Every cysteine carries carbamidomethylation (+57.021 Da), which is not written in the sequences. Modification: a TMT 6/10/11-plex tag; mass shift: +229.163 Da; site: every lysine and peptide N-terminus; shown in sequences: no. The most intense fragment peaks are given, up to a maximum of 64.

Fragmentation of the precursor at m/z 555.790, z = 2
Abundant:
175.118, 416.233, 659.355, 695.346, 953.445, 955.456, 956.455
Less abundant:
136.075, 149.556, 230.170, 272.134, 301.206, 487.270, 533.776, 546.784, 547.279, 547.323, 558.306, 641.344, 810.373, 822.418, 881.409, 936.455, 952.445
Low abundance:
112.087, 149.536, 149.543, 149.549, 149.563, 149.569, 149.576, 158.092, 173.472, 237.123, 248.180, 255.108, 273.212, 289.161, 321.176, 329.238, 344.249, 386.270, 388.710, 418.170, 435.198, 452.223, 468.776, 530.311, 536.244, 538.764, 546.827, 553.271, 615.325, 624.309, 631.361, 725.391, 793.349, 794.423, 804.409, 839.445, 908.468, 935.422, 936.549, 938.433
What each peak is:
175.118,y1
289.161,y2
452.223,y3
553.271,y4
624.309,y5
695.346,y6
810.373,y7
301.206,b1
416.233,b2
487.270,b3
558.306,b4
659.355,b5
822.418,b6
936.455,b7
158.092,y1-NH3
272.134,y2-NH3
435.198,y3-NH3
536.244,y4-NH3
793.349,y7-NH3
641.344,b5-H2O
804.409,b6-H2O
273.212,a1
530.311,a4
631.361,a5
794.423,a6
908.468,a7
546.784,p-H2O++
547.279,p-NH3++
112.087,imm. R-NH3
136.075,imm. Y
230.170,whole tag
Sequences that fit:
1) ADAATYNR	99%
Molecular formula: C44[13C]4H76N13[15N]O16
Intensity explained: 58%
Bonds covered: 7 of 7
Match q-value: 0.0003
From protein: Integral membrane protein (CTHT_0056060, G0SC61)
Taxon: Chaetomium thermophilum
Measured neutral mass: 1109.565 Da
Stretches of unproven order: none

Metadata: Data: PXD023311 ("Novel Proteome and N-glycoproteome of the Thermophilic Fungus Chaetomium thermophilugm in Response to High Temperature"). Source species: Thermochaetoides thermophila. Protease: trypsin. For these measurements the instrument was Q Exactive Plus and fragmentation was done by HCD.